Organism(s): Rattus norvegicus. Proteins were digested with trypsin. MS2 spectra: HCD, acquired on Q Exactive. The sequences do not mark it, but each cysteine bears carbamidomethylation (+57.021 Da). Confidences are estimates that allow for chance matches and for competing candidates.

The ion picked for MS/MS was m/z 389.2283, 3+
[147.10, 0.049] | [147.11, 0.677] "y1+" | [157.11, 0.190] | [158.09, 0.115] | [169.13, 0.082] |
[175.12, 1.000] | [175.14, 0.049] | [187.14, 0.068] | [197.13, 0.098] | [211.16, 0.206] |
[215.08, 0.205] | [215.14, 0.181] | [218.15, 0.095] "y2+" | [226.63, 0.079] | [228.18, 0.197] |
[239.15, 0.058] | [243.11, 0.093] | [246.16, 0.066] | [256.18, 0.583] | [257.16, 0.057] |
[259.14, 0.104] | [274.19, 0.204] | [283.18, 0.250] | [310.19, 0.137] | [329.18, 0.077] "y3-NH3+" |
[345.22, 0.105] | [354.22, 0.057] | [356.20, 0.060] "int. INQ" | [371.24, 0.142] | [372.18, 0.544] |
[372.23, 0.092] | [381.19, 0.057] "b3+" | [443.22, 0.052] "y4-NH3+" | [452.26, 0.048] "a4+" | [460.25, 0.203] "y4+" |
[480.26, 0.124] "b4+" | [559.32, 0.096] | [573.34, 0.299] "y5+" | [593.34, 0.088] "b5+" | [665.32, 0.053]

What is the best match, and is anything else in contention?
HKDVIINQAK, probability 99%